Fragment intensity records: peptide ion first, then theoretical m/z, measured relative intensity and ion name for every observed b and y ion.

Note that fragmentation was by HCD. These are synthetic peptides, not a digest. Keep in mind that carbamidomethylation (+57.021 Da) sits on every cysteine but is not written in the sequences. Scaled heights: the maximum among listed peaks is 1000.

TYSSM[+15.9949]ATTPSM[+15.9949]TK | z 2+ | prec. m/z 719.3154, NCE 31
147.113 [107] y1
248.160 [67] y2
265.118 [441] b2
352.150 [124] b3
395.196 [61] y3
500.228 [60] y9++
579.281 [1000] y5
657.255 [74] b6
680.328 [312] y6
781.376 [477] y7
852.413 [477] y8
999.449 [169] y9
1086.481 [273] y10
1173.513 [471] y11

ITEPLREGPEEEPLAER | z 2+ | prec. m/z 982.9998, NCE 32
175.119 [556] y1
215.139 [51] b2
304.162 [31] y2
344.182 [17] b3
375.199 [68] y3
441.234 [16] b4
585.336 [787] y5
690.836 [15] b12++
706.344 [46] y12++
710.420 [103] b6
714.378 [240] y6
739.362 [31] b13++
811.413 [1000] y14++
831.423 [12] b15++
839.462 [127] b7
843.421 [188] y7
875.934 [42] y15++
896.484 [55] b8
926.458 [28] y16++
972.463 [13] y8
1069.516 [115] y9
1122.579 [143] b10
1126.537 [318] y10
1251.622 [144] b11
1255.580 [165] y11
1380.664 [357] b12
1590.801 [45] b14
1661.838 [27] b15
1790.881 [143] b16

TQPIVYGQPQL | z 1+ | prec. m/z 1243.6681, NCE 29
230.114 [209] b2
260.160 [56] y2
327.166 [65] b3
357.213 [1000] y3
440.250 [199] b4
485.272 [56] y4
539.319 [241] b5
542.293 [13] y5
702.382 [176] b6
705.357 [121] y6
759.404 [118] b7
804.425 [77] y7
887.462 [329] b8
1014.562 [267] y9
1112.573 [17] b10

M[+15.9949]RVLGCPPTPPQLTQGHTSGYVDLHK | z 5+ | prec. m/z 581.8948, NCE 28
147.113 [238] y1
287.163 [44] b5++
367.178 [241] b6++
397.256 [117] y3
403.212 [110] b3
415.704 [95] b7++
416.222 [81] y7++
510.261 [163] y9++
512.283 [177] y4
514.754 [147] b9++
516.296 [83] b4
563.281 [84] b10++
573.318 [515] b5
594.304 [164] y16+++
607.302 [111] y11++
626.655 [1000] y17+++
660.338 [152] y18+++
663.333 [111] b18+++
671.331 [182] y12++
692.688 [91] y19+++
721.855 [235] y13++
725.039 [557] y20+++
733.348 [907] b6
778.383 [307] y21+++
778.397 [307] y14++
890.952 [154] y16++
939.479 [118] y17++